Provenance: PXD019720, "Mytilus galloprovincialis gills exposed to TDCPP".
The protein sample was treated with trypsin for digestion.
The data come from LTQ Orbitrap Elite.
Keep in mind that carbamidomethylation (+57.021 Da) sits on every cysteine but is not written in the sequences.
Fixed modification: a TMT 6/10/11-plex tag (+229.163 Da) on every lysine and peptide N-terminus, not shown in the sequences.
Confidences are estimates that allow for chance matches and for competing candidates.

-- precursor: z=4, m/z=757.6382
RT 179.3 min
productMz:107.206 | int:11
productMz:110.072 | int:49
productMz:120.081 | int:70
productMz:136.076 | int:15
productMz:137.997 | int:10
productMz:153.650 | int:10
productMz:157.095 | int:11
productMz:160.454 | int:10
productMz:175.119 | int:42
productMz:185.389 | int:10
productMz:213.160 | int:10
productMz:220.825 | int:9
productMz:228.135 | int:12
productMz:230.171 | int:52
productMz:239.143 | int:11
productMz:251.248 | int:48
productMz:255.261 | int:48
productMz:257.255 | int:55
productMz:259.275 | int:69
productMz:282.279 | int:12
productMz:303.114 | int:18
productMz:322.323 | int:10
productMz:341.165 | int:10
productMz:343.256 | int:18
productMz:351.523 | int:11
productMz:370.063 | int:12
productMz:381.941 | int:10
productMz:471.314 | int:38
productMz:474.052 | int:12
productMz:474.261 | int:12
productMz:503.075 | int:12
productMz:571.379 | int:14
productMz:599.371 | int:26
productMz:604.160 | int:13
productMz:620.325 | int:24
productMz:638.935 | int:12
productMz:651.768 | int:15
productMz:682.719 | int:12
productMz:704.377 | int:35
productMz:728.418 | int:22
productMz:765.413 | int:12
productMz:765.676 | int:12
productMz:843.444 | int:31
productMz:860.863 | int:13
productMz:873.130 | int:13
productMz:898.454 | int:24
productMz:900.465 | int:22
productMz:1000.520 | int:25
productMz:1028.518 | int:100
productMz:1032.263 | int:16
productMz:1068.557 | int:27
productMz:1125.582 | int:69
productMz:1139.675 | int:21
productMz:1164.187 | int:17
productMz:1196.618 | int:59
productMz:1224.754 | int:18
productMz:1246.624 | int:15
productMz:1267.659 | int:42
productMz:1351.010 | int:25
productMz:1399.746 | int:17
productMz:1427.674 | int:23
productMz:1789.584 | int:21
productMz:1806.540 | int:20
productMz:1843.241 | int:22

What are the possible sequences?
LQQEDGQFALVAACAAGGIGHGMLVER
Certainty: very strong, 99%

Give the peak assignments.
* 175.12 = y1
* 704.38 = y6
* 898.45 = y8
* 1068.56 = y10
* 1125.58 = y11
* 1196.62 = y12
* 1267.66 = y13
* 1427.67 = y14
* 1000.52 = y20++
* 343.26 = b1
* 471.31 = b2
* 599.37 = b3
* 728.42 = b4
* 843.44 = b5
* 900.47 = b6
* 1028.52 = b7
* 1246.62 = b9
* 571.38 = a3
* 213.16 = int LV
* 228.14 = int GGI
* 303.11 = int AAC
* 110.07 = imm. H
* 120.08 = imm. F
* 230.17 = tag ion